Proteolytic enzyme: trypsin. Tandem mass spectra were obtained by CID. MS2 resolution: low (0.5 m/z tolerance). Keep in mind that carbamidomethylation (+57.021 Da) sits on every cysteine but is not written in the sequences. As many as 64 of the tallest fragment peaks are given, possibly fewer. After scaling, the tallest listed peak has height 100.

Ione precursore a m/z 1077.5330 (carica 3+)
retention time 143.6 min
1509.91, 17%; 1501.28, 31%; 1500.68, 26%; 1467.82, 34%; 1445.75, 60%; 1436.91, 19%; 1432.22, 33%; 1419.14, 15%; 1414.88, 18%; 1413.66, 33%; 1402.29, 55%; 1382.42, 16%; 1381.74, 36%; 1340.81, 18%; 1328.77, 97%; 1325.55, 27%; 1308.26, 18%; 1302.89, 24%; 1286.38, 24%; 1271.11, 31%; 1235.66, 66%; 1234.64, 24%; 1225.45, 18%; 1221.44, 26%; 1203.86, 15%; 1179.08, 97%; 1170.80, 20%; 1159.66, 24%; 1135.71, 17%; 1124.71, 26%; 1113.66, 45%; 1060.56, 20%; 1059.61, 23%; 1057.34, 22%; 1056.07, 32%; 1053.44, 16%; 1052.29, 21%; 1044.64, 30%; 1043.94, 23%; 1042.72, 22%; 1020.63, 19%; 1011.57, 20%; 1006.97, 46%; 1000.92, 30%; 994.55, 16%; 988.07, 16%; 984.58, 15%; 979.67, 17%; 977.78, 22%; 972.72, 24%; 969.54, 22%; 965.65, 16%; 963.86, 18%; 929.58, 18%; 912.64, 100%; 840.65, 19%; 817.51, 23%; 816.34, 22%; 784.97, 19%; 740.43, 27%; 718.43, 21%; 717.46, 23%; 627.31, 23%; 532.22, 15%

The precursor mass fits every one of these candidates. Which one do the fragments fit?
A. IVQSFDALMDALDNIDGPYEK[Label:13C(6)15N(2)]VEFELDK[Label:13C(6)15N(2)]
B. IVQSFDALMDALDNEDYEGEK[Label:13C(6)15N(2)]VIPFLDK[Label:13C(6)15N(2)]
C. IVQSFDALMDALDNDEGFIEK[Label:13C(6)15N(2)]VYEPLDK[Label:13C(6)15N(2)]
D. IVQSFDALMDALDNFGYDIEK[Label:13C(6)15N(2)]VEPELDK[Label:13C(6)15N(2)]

Best fit: B
b and y ion matches: 12 for A, 15 for B, 11 for C and 11 for D.

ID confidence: 99%
Marked peaks: y20^2 at 1179.08 | y23^2 at 1328.77 | y21^2 at 1235.66 | y25^2 at 1445.75 | y24^2 at 1402.29 | y26^3 at 1006.97 | y19^2 at 1113.66 | y18^2 at 1056.07 | y22^2 at 1271.11 | y6 at 740.43 | b23^2 at 1302.89 | y5 at 627.31 | y17^2 at 1020.63 | y13^2 at 784.97 | y16^2 at 963.86 | y26^2 at 1509.91